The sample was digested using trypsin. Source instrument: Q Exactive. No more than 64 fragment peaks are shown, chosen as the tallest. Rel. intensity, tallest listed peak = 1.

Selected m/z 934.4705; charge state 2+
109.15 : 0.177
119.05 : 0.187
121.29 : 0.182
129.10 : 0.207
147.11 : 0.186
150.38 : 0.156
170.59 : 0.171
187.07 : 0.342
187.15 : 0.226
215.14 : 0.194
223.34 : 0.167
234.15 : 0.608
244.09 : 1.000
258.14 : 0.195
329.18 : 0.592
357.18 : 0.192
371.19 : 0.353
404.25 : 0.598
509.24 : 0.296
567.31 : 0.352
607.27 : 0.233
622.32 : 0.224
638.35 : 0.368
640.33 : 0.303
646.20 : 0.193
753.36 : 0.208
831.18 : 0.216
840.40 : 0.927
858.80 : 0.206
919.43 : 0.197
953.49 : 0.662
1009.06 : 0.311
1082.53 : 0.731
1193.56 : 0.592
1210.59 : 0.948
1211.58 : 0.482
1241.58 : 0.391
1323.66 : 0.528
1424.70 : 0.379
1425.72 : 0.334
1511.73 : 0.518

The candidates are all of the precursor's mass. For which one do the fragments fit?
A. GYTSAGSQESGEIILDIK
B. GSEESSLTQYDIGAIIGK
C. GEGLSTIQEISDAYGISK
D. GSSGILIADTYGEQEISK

GEGLSTIQEISDAYGISK, option C.

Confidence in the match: 0.99
Explained peaks: y1-H2O at 129.10 | y1 at 147.11 | b2 at 187.07 | int(TI-CO) at 187.15 | int(TI) at 215.14 | y2 at 234.15 | b3 at 244.09 | int(GLS) at 258.14 | a4 at 329.18 | b4 at 357.18 | int(IQE) at 371.19 | y4 at 404.25 | y5 at 567.31 | y6 at 638.35 | b7-H2O at 640.33 | y8 at 840.40 | y9 at 953.49 | y10 at 1082.53 | y11-NH3 at 1193.56 | y11 at 1210.59 | y12 at 1323.66 | y13 at 1424.70 | y14 at 1511.73